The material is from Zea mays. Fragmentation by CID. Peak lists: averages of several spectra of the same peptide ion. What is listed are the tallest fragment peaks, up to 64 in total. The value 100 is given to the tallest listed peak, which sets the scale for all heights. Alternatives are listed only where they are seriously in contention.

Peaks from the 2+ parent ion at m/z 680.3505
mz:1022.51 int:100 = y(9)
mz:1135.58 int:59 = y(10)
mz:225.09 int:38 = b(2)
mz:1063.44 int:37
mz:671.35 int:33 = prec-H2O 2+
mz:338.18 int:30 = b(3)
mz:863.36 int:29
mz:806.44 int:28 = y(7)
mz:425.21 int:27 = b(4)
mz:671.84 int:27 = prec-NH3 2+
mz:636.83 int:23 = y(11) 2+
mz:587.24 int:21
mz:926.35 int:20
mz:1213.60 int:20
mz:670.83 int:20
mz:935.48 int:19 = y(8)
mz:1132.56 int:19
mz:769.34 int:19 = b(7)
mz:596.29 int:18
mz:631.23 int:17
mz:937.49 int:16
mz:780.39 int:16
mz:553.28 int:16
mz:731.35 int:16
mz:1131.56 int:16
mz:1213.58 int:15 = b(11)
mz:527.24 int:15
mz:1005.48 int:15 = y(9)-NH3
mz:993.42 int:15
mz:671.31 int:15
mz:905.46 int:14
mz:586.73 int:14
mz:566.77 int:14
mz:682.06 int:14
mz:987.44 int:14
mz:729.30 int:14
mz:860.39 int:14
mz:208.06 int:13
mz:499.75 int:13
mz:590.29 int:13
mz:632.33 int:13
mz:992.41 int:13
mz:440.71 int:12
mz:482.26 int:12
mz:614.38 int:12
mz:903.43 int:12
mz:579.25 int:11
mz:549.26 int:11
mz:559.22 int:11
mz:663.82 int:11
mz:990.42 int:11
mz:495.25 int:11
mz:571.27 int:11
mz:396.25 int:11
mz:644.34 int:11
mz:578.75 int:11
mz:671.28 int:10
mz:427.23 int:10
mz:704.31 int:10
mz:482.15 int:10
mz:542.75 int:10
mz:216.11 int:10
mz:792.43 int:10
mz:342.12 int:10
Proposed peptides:
#1 SHISESQMSLLK, 99%
Modified residues: none
Calculated monoisotopic mass: 1358.6864 Da
Bonds covered: 7 of 11
Order not fixed by the main ion series: S6-Q7, M8-L11